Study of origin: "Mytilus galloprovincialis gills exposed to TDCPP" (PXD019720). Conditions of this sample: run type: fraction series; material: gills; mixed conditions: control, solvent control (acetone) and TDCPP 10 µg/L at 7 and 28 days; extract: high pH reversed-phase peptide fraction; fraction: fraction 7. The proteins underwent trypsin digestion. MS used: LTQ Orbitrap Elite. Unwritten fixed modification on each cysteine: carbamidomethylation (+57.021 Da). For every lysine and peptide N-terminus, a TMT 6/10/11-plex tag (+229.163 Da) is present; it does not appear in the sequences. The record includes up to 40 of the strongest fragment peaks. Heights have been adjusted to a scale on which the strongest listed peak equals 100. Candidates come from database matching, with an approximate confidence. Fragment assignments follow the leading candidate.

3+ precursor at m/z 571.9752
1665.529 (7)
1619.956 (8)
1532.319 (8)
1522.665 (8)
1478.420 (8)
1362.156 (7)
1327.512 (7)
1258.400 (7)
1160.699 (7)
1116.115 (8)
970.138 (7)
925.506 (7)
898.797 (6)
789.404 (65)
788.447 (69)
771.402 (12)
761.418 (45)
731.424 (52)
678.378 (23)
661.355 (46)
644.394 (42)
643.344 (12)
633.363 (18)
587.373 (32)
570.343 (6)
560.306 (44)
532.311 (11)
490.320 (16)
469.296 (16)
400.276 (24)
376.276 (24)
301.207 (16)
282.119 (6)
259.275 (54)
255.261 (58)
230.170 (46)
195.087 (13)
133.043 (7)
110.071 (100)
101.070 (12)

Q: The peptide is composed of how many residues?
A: A total of 12 residues.

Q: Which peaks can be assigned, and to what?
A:
  376.28 y(1)
  490.32 y(2)
  587.37 y(3)
  644.39 y(4)
  731.42 y(5)
  788.45 y(6)
  925.51 y(7)
  301.21 b(1)
  400.28 b(2)
  560.31 b(3)
  661.36 b(4)
  570.34 y(3)-NH3
  643.34 b(4)-H2O
  771.40 b(5)-H2O
  532.31 a(3)
  633.36 a(4)
  195.09 int(HG)
  282.12 int(HGS)
  101.07 immonium Q
  110.07 immonium H
  133.04 immonium C(cam)
  230.17 whole tag

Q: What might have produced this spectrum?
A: AVCTQHGSGPNK, 99%

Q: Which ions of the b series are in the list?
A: b1, b2, b3 and b4.

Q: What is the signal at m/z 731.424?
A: Ion: y(5). m/z: 731.424. Corresponds to the last 5 residues (SGPNK), charge 1+.

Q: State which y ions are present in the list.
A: y1, y2, y3, y4, y5, y6 and y7.

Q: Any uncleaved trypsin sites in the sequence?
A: Zero.